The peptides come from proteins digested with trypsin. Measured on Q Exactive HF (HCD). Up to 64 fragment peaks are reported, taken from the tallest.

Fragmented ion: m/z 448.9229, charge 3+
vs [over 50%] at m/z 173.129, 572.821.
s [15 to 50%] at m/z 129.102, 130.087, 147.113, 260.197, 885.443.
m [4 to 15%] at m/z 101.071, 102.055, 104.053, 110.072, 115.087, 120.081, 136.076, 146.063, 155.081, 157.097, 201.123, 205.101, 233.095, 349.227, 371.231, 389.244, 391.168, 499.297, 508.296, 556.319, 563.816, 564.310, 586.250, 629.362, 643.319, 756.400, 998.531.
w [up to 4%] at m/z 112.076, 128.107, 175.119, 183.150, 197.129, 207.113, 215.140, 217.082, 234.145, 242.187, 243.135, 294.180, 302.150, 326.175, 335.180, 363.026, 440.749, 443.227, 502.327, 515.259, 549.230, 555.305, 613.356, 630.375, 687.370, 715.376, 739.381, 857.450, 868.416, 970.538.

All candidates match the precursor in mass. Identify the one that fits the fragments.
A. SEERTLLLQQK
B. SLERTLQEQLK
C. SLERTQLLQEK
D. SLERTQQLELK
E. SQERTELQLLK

Option D, SLERTQQLELK.

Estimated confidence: almost certain
Fragment ions: a2 173.13 | y9^2 572.82 | y1 147.11 | y1-H2O 129.10 | y2 260.20 | y1-NH3 130.09 | b2 201.12 | y9-NH3^2 564.31 | y10^2 629.36 | y8-H2O^2 499.30 | imm E 102.06 | y8^2 508.30 | y9-H2O^2 563.82 | imm Q 101.07 | y3 389.24 | y3-H2O 371.23 | internal-LE 243.14 | y4 502.33 | b6 715.38 | internal-LE-CO 215.14 | y5-NH3 613.36 | y2-H2O 242.19 | y5 630.38 | internal-ERTQ 515.26